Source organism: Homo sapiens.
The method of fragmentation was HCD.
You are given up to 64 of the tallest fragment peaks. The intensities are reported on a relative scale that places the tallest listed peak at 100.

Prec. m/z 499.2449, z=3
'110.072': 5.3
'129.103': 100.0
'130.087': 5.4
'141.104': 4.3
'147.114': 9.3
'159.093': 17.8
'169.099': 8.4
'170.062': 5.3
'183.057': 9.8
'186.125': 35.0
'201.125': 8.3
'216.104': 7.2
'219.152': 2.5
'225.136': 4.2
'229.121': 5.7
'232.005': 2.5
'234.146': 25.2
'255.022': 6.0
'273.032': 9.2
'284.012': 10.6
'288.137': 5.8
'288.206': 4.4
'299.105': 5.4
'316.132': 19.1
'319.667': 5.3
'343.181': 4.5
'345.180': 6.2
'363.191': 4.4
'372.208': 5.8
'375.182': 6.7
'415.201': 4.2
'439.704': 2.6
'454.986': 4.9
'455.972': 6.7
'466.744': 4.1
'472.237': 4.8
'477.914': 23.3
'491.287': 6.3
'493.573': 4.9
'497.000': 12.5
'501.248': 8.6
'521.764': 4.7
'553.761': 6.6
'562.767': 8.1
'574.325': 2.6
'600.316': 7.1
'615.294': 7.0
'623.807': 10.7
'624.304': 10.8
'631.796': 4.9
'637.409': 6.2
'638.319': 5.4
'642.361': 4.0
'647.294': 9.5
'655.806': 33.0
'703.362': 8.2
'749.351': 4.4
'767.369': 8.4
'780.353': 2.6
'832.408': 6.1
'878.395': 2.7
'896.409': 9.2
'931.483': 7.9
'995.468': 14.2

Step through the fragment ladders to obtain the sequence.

Precursor record: m/z 499.2449 | charge 3+ | neutral mass 1494.713 Da.

y series, read from the C-terminus, beginning at water plus a proton (19.018):
y1 147.114: +128.096 = K
y2 234.146: +87.032 = S
y3 363.191: +129.045 = E
y4 491.287: +128.096 = K
y5 638.319: +147.032 = M(+15.99)
y6 767.369: +129.050 = E
y7 896.409: +129.040 = E
y8 995.468: +99.059 = V
Beyond the last y ion, up to the whole peptide (MH+): 500.25 = a stretch that the mass alone does not identify

For the b series, read from the N-terminus and start from a proton (1.007):
b2 186.125: +185.118 = possibly G + K
b3 372.208: +186.083 = W
b4 501.248: +129.040 = E
b5 600.316: +99.068 = V

Reading, N- to C-terminus: <gap 185.118>WEVEEM(+15.99)KESK (unresolved stretches are given as masses).

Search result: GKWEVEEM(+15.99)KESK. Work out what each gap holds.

185.118: GK, 185.116 by calculation
Peptide mass: 1494.702 Da (calculated).

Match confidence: 0.99
Labelled peaks:
129.103	y1-H2O
186.125	b2
655.806	y10++
234.146	y2
477.914	p-CH4SO+++
316.132	internal-WE
159.093	imm(W)
995.468	y8
624.304	y10-CH4SO++ isotope
623.807	y10-CH4SO++
647.294	y10-NH3++
147.114	y1
896.409	y7
501.248	b4
767.369	y6
169.099	b2-NH3
201.125	internal-EV-CO
562.767	y9++
931.483	y8-CH4SO
600.316	b5
375.182	y6-H2O++
553.761	y9-H2O++
491.287	y4
345.180	y3-H2O
832.408	y7-CH4SO
288.137	internal-WE-CO
372.208	b3
229.121	internal-EV
638.319	y5
130.087	y1-NH3
319.667	y5++
631.796	b10++
493.573	p-NH3+++
363.191	y3
749.351	y6-H2O
415.201	internal-WEV
878.395	y7-H2O
574.325	y5-CH4SO
439.704	y7-H2O++